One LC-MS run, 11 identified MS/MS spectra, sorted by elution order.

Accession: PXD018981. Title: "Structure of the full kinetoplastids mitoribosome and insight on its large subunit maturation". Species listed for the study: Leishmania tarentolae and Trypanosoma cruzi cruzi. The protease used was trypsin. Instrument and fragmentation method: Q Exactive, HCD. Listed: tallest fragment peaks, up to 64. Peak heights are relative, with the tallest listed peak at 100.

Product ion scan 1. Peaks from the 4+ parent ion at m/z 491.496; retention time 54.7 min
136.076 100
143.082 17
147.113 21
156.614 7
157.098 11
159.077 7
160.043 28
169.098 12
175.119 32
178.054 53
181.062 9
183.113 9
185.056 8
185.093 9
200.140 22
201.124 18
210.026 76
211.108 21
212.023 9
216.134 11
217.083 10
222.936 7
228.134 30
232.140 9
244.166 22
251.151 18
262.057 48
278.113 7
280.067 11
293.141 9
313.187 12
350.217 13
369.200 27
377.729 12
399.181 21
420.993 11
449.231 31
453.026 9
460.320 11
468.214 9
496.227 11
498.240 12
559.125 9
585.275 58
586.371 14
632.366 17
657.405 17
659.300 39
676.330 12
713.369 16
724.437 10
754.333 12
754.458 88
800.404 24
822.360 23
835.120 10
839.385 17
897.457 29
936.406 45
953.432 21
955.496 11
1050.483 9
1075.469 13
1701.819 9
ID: QMRPYYNLPSKSEHGR
Estimated probability: 99%
Close rivals: none close
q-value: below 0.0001
Stretches of unproven order: Q1-Y5
Assignments:
175.119 → y_1
232.140 → y_2
369.200 → y_3
498.240 → y_4
585.275 → y_5
293.141 → y_5 2+
713.369 → y_6
800.404 → y_7
897.457 → y_8
449.231 → y_8 2+
676.330 → b_5
839.385 → b_6
953.432 → b_7
399.181 → b_3-NH3
659.300 → b_5-NH3
822.360 → b_6-NH3
936.406 → b_7-NH3
468.214 → b_7-H2O 2+
157.098 → int PS-CO
185.093 → int PS
200.140 → int NL-CO
216.134 → int SK
217.083 → int SE
228.134 → int NL
278.113 → int YN
313.187 → int PSK
136.076 → imm. Y

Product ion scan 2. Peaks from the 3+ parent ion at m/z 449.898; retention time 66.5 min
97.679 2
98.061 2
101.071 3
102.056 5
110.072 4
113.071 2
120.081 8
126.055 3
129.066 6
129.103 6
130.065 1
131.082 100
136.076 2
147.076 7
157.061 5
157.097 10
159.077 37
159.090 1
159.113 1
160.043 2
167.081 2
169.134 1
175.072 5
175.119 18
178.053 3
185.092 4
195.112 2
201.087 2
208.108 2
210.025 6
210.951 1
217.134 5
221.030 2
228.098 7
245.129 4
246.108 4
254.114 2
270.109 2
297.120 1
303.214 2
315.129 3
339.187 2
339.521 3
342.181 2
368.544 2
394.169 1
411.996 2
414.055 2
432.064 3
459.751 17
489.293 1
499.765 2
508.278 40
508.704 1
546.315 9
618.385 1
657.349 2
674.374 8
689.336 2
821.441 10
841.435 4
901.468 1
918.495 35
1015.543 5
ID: SASSPPFQGWKR
Estimated probability: 99%
Close rivals: none close
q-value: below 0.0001
Stretches of unproven order: S1-A2
Assignments:
175.119 → y_1
303.214 → y_2
489.293 → y_3
546.315 → y_4
674.374 → y_5
821.441 → y_6
918.495 → y_7
459.751 → y_7 2+
1015.543 → y_8
508.278 → y_8 2+
159.077 → b_2
246.108 → b_3
657.349 → y_5-NH3
901.468 → y_7-NH3
499.765 → y_8-NH3 2+
228.098 → b_3-H2O
315.129 → b_4-H2O
131.082 → a_2
147.076 → int SS-CO
157.061 → int SS-H2O
157.097 → int SP-CO
167.081 → int SP-H2O
175.072 → int SS
185.092 → int SP
195.112 → int PP
217.134 → int PF-CO
245.129 → int PF
342.181 → int PPF
101.071 → imm. Q
120.081 → imm. F
159.090 → imm. W

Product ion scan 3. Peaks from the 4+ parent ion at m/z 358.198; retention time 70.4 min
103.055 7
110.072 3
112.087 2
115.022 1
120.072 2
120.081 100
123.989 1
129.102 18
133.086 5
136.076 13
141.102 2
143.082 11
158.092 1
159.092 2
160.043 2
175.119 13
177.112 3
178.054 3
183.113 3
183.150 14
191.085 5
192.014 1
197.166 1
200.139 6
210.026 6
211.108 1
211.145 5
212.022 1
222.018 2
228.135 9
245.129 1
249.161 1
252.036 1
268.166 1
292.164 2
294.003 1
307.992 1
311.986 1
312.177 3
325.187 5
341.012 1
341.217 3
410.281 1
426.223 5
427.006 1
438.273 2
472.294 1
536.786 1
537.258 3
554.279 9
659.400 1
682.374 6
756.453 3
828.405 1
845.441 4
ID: FPLNLYKQNHR
Estimated probability: 99%
Close rivals: none close
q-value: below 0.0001
Stretches of unproven order: F1-P2, N4-L5
Assignments:
175.119 → y_1
312.177 → y_2
426.223 → y_3
554.279 → y_4
682.374 → y_5
845.441 → y_6
536.786 → y_8 2+
245.129 → b_2
158.092 → y_1-NH3
537.258 → y_4-NH3
828.405 → y_6-NH3
183.150 → int PL-CO
200.139 → int LN-CO
211.145 → int PL
228.135 → int LN
292.164 → int YK
325.187 → int PLN
341.217 → int LNL
438.273 → int PLNL
110.072 → imm. H
112.087 → imm. R-NH3
120.081 → imm. F
136.076 → imm. Y

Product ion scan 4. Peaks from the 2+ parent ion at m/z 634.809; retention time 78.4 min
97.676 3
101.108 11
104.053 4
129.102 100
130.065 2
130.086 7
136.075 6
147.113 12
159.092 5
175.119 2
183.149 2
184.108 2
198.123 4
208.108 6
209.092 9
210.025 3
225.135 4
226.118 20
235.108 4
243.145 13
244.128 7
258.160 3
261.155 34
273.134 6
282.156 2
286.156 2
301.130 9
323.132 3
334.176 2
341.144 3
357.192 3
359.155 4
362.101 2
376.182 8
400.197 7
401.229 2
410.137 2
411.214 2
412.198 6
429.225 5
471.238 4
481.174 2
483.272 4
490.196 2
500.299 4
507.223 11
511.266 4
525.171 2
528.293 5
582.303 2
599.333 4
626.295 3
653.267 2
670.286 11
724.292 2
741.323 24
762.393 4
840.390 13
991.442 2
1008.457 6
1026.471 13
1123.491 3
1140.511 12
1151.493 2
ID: KNWVAYMDNK
Estimated probability: 99%
Close rivals: none close
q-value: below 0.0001
Stretches of unproven order: none
Assignments:
147.113 → y_1
261.155 → y_2
376.182 → y_3
507.223 → y_4
670.286 → y_5
741.323 → y_6
840.390 → y_7
1026.471 → y_8
1140.511 → y_9
243.145 → b_2
429.225 → b_3
528.293 → b_4
599.333 → b_5
762.393 → b_6
1008.457 → b_8
129.102 → y_1-H2O
130.086 → y_1-NH3
244.128 → y_2-NH3
359.155 → y_3-NH3
490.196 → y_4-NH3
724.292 → y_6-NH3
1123.491 → y_9-NH3
225.135 → b_2-H2O
226.118 → b_2-NH3
411.214 → b_3-H2O
412.198 → b_3-NH3
511.266 → b_4-NH3
582.303 → b_5-NH3
991.442 → b_8-NH3
101.108 → a_1
401.229 → a_3
500.299 → a_4
626.295 → p-NH3 2+
235.108 → int AY
258.160 → int WV-CO
273.134 → int NW-CO
286.156 → int WV
301.130 → int NW
334.176 → int VAY
357.192 → int WVA
400.197 → int NWV
410.137 → int YMD
471.238 → int NWVA
481.174 → int AYMD
104.053 → imm. M
136.075 → imm. Y
159.092 → imm. W

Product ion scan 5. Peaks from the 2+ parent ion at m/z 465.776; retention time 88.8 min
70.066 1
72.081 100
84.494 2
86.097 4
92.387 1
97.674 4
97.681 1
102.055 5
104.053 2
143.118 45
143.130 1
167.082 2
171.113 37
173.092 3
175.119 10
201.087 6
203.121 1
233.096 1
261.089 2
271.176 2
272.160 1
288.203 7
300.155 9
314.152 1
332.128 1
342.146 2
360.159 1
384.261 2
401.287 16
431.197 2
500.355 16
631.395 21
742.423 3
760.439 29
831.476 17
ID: VAEMVLLR
Estimated probability: 99%
Close rivals: none close
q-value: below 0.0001
Stretches of unproven order: none
Assignments:
175.119 → y_1
288.203 → y_2
401.287 → y_3
500.355 → y_4
631.395 → y_5
760.439 → y_6
831.476 → y_7
171.113 → b_2
300.155 → b_3
431.197 → b_4
271.176 → y_2-NH3
384.261 → y_3-NH3
742.423 → y_6-H2O
143.118 → a_2
272.160 → a_3
173.092 → int AE-CO
201.087 → int AE
233.096 → int EM-CO
261.089 → int EM
332.128 → int AEM
342.146 → int EMV-H2O
360.159 → int EMV
72.081 → imm. V
86.097 → imm. L/I
102.055 → imm. E
104.053 → imm. M

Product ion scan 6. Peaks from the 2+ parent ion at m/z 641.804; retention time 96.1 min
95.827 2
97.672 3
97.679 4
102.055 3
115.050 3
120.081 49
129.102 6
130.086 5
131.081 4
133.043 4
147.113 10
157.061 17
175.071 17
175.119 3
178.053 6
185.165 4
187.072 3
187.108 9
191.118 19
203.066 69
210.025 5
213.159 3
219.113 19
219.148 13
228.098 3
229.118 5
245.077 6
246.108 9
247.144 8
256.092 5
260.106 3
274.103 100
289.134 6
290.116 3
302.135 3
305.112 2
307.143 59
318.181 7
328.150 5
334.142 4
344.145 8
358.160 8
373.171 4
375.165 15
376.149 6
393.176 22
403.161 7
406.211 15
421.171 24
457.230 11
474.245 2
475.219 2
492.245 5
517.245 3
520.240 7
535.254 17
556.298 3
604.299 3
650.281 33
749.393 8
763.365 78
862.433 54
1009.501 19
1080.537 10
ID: SDAFVIDEVC[+57.0215]K
Estimated probability: 99%
Close rivals: none close
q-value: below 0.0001
Stretches of unproven order: S1-D2
Assignments:
147.113 → y_1
307.143 → y_2
406.211 → y_3
535.254 → y_4
650.281 → y_5
763.365 → y_6
862.433 → y_7
1009.501 → y_8
1080.537 → y_9
203.066 → b_2
274.103 → b_3
421.171 → b_4
520.240 → b_5
129.102 → y_1-H2O
130.086 → y_1-NH3
289.134 → y_2-H2O
290.116 → y_2-NH3
517.245 → y_4-H2O
256.092 → b_3-H2O
403.161 → b_4-H2O
175.071 → a_2
246.108 → a_3
393.176 → a_4
492.245 → a_5
185.165 → int VI-CO
187.072 → int DA
191.118 → int AF-CO
213.159 → int VI
219.113 → int AF
219.148 → int FV-CO
229.118 → int ID
245.077 → int DE
247.144 → int FV
260.106 → int VC[+57.0215]
318.181 → int AFV
334.142 → int DAF
344.145 → int DEV
358.160 → int IDE
457.230 → int VIDE
102.055 → imm. E
120.081 → imm. F
133.043 → imm. C(cam)

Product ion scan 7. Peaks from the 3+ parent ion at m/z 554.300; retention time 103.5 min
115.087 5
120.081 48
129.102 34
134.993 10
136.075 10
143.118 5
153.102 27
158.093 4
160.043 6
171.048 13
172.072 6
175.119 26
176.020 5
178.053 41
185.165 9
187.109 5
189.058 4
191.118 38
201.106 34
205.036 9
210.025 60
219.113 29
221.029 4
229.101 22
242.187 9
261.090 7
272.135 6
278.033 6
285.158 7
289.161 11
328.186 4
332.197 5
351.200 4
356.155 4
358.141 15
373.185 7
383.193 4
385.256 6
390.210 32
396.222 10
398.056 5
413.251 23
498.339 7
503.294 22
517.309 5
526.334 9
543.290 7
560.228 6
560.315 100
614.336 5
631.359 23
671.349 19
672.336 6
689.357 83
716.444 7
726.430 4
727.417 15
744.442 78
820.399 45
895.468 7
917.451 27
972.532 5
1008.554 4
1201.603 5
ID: AFLKGNLPMEGLTNR
Estimated probability: 99%
Close rivals: none close
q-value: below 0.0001
Stretches of unproven order: A1-F2
Assignments:
175.119 → y_1
289.161 → y_2
390.210 → y_3
503.294 → y_4
560.315 → y_5
689.357 → y_6
820.399 → y_7
917.451 → y_8
1201.603 → y_11
219.113 → b_2
332.197 → b_3
517.309 → b_5
631.359 → b_6
744.442 → b_7
972.532 → b_9
158.093 → y_1-NH3
272.135 → y_2-NH3
373.185 → y_3-NH3
543.290 → y_5-NH3
671.349 → y_6-H2O
672.336 → y_6-NH3
614.336 → b_6-NH3
726.430 → b_7-H2O
727.417 → b_7-NH3
191.118 → a_2
716.444 → a_7
172.072 → int GN
201.106 → int PM-CO
229.101 → int PM
242.187 → int LK
261.090 → int ME
285.158 → int GNL
358.141 → int PME
413.251 → int LKGN
120.081 → imm. F

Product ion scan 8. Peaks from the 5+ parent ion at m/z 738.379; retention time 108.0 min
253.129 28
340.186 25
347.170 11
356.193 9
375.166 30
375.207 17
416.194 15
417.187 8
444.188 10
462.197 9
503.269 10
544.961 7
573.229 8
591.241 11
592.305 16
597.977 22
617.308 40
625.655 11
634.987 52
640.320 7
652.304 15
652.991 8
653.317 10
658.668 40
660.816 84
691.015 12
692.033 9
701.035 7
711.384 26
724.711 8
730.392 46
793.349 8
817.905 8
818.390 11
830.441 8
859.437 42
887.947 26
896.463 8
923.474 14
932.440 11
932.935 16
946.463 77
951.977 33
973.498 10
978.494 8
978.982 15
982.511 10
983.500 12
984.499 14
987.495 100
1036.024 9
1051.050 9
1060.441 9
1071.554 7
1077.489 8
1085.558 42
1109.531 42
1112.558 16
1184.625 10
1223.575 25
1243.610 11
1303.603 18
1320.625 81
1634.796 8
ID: VVPELPEKYRPHQNGIDQAPVPNYSEINQMPK
Estimated probability: 90%
Close rivals: none close
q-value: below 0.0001
Stretches of unproven order: V1-Q18, P20-V21, M30-K32
Assignments:
375.207 → y_3
503.269 → y_4
617.308 → y_5
730.392 → y_6
859.437 → y_7
946.463 → y_8
1109.531 → y_9
1223.575 → y_10
1320.625 → y_11
660.816 → y_11 2+
1051.050 → b_18 2+
701.035 → b_18 3+
724.711 → b_19 3+
1184.625 → b_21 2+
1303.603 → y_11-NH3
652.304 → y_11-NH3 2+
978.494 → b_17-NH3 2+
340.186 → int PEL
356.193 → int INQ
375.166 → int PNY
462.197 → int PNYS
591.241 → int PNYSE

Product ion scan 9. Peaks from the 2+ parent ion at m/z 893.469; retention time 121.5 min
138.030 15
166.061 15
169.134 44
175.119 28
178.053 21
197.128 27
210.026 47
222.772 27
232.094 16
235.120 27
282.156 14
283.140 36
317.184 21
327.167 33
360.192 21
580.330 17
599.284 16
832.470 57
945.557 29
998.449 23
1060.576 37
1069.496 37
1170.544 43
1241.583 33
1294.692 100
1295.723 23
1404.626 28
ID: SGSLFPHDLPLYAVNR
Estimated probability: 90%
Close rivals: none close
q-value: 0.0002
Stretches of unproven order: S1-S3, L4-F5, P6-H7, P10-N15
Assignments:
175.119 → y_1
832.470 → y_7
945.557 → y_8
1060.576 → y_9
1294.692 → y_11
232.094 → b_3
327.167 → b_4-H2O

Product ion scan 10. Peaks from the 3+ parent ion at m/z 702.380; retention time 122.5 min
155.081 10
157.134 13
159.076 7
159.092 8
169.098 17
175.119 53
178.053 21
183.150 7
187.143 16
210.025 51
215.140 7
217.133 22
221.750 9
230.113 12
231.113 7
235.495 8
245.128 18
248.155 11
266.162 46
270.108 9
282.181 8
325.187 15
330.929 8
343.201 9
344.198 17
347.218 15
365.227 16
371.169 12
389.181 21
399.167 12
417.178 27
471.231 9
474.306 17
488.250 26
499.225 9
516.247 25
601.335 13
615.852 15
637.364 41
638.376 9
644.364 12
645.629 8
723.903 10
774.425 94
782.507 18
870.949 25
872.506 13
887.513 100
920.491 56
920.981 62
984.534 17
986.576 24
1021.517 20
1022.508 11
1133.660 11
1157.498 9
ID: HKVMYFTMGIDQLPLRR
Estimated probability: 90%
Close rivals: none close
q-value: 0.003
Stretches of unproven order: M4-Y5, F6-D11, Q12-R16
Assignments:
175.119 → y_1
782.507 → y_6
723.903 → y_12 2+
870.949 → y_14 2+
920.491 → y_15 2+
984.534 → y_16 2+
266.162 → b_2
365.227 → b_3
248.155 → b_2-H2O
347.218 → b_3-H2O

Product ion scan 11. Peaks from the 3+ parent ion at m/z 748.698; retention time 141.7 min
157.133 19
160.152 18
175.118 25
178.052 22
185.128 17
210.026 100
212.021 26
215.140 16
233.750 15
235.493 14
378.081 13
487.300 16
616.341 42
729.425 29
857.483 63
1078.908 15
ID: GWGEAEEITDAEVGAIEQALR
Estimated probability: 90%
Close rivals: none close
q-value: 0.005
Stretches of unproven order: G1-V13, G14-A15, Q18-L20
Assignments:
175.118 → y_1
487.300 → y_4
616.341 → y_5
729.425 → y_6
857.483 → y_8